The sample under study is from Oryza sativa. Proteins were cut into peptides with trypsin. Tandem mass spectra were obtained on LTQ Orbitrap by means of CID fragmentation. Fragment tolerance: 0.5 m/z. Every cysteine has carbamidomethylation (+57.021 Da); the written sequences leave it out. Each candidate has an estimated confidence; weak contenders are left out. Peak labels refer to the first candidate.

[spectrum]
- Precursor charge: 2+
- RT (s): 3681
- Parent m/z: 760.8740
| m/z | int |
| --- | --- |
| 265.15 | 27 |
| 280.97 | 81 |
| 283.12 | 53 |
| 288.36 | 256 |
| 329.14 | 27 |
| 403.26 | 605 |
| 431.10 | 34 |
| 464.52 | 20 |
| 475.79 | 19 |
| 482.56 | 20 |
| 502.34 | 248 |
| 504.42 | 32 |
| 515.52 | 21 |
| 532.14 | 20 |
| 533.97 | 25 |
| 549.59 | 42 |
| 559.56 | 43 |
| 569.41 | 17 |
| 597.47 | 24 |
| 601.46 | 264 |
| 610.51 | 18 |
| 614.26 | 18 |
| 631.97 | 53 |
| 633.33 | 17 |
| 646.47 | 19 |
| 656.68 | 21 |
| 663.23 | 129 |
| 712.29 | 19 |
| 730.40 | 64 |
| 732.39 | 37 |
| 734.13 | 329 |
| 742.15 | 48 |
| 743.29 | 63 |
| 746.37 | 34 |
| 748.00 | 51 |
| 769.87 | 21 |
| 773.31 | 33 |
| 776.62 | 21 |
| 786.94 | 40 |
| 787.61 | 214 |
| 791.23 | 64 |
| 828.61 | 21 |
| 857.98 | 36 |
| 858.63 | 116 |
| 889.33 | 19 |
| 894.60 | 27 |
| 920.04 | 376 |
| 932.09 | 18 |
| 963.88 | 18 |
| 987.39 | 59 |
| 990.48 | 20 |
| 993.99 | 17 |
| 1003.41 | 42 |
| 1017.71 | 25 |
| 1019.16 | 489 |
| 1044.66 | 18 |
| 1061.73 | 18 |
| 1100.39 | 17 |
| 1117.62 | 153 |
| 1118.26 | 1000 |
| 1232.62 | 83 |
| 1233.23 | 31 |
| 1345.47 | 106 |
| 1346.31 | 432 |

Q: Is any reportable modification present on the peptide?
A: Yes. To be listed: cyclisation to pyroglutamate on the N-terminus.

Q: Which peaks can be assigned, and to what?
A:
- 288.36: y2
- 403.26: y3
- 502.34: y4
- 601.46: y5
- 730.40: y6
- 787.61: y7
- 858.63: y8
- 987.39: y9
- 631.97: y11^2
- 663.23: b5
- 734.13: b6
- 791.23: b7
- 920.04: b8
- 1019.16: b9
- 1118.26: b10
- 1346.31: b12
- 773.31: b7-H2O

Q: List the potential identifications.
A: {"(-17.03)-QFFQEAGEVVDIR": "99%"}

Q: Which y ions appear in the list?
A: y2, y3, y4, y5, y6, y7, y8, y9 and y11.

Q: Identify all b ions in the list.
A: b5, b6, b7, b8, b9, b10 and b12.

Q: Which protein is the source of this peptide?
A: Nucleolin 2 (Os04g0620700, Q7XTT4), residues 467 to 479; number of other genes with the same peptide: 1.

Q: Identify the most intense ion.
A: The peak at m/z 1118.26 belongs to b10, i.e. the first 10 residues (QFFQEAGEVV), charge 1+.